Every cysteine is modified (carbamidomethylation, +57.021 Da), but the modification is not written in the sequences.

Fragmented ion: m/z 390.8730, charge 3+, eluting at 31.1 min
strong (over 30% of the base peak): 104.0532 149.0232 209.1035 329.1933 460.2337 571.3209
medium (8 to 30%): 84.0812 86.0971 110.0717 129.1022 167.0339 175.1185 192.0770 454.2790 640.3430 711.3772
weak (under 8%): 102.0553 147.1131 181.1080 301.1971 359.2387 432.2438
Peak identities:
y1	147.1131
y4	454.2790
y6	640.3430
y7	711.3772
b3	329.1933
b4	460.2337
y1-18	129.1022
a3	301.1971
imm. K-17	84.0812
imm. L/I	86.0971
imm. E	102.0553
imm. M	104.0532
imm. H	110.0717
Candidate peptides:
1. RTAMAGEGHIK, 0.99
Modifications: none
Formula: C48H83N17O15S
Intensity explained: 53%
Bonds covered: 5 of 10
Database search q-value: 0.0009
From protein: D-alanyl-D-alanine carboxypeptidase (dacB, Q88L37)
Protein positions: 400-410
Taxon: Pseudomonas putida
Precursor neutral mass: 1169.597 Da
Residues whose order the peaks leave open: R1-A3, G6-E7, G8-I10

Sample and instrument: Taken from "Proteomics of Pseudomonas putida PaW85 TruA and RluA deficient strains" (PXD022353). The biological source of the sample is Pseudomonas putida KT2440. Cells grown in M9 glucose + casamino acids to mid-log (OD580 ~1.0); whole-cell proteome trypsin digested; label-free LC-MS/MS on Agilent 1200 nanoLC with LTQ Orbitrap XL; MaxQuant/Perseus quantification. Recorded for this sample: strain: PaW85 (KT2440 isogenic); material: whole cells; genotype: truA deletion; medium: M9 glucose + casamino acids; time: mid-log phase. Peptides were generated by digestion with trypsin. MS/MS acquired on LTQ Orbitrap XL.